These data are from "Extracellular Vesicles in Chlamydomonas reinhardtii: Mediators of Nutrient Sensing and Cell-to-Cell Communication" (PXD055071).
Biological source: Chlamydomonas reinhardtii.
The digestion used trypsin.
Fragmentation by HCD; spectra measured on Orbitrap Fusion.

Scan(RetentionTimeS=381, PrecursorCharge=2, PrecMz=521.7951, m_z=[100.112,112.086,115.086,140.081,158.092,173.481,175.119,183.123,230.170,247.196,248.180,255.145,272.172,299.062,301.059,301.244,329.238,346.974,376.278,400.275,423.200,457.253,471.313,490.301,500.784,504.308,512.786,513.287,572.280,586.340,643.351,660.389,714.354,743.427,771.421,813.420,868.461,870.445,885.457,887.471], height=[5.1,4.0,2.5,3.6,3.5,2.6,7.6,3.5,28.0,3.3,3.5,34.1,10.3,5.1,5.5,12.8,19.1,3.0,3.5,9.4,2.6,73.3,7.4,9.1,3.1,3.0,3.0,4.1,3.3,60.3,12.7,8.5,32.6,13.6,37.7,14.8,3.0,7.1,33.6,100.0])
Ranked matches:
#1 [TMT6plex]-VAADGQPR (confidence 99%)
Elemental formula: C41[13C]4H76N13[15N]O14
Intensity explained: 60%
Protein match: Flagellar associated protein (CHLRE_02g077750v5, A0A2K3E094)
Location: 64-71
Peak identities: 175.12 y1 | 272.17 y2 | 457.25 y4 | 572.28 y5 | 714.35 y7 | 329.24 b1 | 400.28 b2 | 471.31 b3 | 586.34 b4 | 771.42 b6 | 158.09 y1-NH3 | 255.15 y2-NH3 | 301.24 a1 | 743.43 a6 | 512.79 precursor-H2O^2 | 513.29 precursor-NH3^2 | 112.09 immonium R-NH3 | 230.17 cleaved tag